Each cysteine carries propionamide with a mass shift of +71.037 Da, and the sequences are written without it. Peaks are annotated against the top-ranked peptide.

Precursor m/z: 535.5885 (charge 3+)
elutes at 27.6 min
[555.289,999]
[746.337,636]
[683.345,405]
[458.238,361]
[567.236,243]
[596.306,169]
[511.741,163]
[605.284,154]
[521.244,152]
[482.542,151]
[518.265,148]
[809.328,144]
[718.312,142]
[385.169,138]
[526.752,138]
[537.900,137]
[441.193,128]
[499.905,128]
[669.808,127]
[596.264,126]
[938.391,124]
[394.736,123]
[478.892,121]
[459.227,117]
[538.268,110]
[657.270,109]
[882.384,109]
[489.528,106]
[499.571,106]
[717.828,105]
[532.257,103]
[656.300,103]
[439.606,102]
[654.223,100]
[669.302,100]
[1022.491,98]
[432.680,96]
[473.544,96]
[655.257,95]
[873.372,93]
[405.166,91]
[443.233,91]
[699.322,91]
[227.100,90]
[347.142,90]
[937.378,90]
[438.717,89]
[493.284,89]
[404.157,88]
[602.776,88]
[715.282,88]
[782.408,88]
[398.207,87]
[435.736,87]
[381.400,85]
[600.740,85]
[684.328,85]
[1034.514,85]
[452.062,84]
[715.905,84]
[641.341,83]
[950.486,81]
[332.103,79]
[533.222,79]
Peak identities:
y_4: 458.238
y_5: 555.289
y_6: 683.345
y_7: 782.408
y_9: 1034.514
y_11^2: 669.302
y_12^2: 717.828
y_13^2: 746.337
y_5-NH3: 538.268
y_10-NH3^2: 596.264
y_11^2+i: 669.808
Rank 1: IGPECHDVQPPEGR
Certainty: confident, 99%
Mods: only the fixed ones
Molecular formula: C67H105N21O23S
Precursor mass error: +1.5 ppm
Bond coverage: 8 of 13
Protein: Pleckstrin homology domain-containing family B member 1 (PLEKHB1, Q9UF11)
Neutral mass: 1603.744 Da

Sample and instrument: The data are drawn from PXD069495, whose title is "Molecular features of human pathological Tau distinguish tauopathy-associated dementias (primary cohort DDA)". Organism(s): Homo sapiens. Recorded for this sample: material: cerebral cortex; clinical group: chronic traumatic encephalopathy; extract: sarkosyl-insoluble fraction. Digestion enzyme: trypsin. The measurements were made on timsTOF Pro.